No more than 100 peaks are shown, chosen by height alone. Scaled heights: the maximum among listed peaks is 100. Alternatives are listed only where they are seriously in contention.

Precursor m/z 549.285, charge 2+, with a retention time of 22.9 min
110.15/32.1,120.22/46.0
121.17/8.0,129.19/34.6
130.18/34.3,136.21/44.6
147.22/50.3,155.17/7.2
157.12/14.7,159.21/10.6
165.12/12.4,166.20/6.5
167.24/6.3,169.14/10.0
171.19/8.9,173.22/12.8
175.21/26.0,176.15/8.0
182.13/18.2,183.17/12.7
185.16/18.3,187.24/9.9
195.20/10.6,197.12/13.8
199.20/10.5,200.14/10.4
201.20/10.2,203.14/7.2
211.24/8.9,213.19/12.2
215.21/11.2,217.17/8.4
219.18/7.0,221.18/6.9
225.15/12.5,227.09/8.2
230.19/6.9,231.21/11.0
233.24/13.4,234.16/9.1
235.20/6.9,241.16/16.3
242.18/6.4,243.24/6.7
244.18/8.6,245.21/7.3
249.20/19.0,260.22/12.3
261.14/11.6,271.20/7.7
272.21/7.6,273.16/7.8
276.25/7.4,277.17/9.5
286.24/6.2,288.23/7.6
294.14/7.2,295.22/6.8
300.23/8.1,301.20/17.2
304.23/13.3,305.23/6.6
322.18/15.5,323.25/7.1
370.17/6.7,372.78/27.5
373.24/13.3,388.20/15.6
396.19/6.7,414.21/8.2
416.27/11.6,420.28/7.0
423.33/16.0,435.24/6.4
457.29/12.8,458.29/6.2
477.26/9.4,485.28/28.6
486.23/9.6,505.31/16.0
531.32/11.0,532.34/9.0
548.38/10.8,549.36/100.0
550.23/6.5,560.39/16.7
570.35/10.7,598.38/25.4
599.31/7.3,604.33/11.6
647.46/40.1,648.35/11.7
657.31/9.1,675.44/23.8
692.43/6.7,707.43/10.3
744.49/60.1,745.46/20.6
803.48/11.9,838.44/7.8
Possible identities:
1. [-17.0265]-QELPSHYLK (99%)
Modifications: cyclisation to pyroglutamate on the N-terminus; Share of listed intensity explained: 30%; Bond coverage: 7 of 8; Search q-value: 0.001; Protein: SPARC (LOC408937, A0A7M7GQ39); Protein positions: 198-206; Taxon: Apis mellifera; Precursor neutral mass: 1096.555 Da
Peak labels:
- 110.15: immonium H
- 129.19: y1-H2O
- 136.21: immonium Y
- 147.22: y1
- 213.19: a2
- 241.16: b2
- 243.24: y2-NH3
- 260.22: y2
- 372.78: y6++
- 423.33: y3
- 560.39: y4
- 647.46: y5
- 648.35: y5 13C
- 675.44: b6
- 744.49: y6
- 745.46: y6 13C
- 838.44: b7

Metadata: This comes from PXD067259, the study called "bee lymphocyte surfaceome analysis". Organism(s): Apis mellifera. Sample conditions: material: hemocytes; extract: cell-surface tryptic shaving peptides. Enzyme: trypsin. The instrument was Orbitrap Exploris 240, and the fragmentation method was HCD. Fragments were measured at unit resolution, so match them within 0.5 m/z.